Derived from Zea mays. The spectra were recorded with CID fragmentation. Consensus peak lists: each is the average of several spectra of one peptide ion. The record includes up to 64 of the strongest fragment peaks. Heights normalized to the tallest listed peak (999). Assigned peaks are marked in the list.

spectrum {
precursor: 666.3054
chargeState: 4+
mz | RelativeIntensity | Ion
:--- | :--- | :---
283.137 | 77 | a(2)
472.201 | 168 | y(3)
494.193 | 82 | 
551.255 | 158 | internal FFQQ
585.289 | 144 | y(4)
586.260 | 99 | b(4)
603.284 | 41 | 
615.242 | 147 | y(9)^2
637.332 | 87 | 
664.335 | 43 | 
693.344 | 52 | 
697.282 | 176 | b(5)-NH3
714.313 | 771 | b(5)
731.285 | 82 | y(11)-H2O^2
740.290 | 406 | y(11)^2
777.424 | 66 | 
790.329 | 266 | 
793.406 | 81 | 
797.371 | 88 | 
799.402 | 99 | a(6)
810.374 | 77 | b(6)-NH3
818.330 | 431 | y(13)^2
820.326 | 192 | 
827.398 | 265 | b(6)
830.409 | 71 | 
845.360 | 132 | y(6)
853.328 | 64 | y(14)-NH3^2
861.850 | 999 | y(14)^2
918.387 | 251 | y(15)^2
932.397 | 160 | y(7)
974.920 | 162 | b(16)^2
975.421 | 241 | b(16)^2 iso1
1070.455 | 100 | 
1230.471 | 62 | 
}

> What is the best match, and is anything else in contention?
YFFQQLISGVSYC[Carbamidomethyl]HSMEIC[Carbamidomethyl]HR (confidence 99%)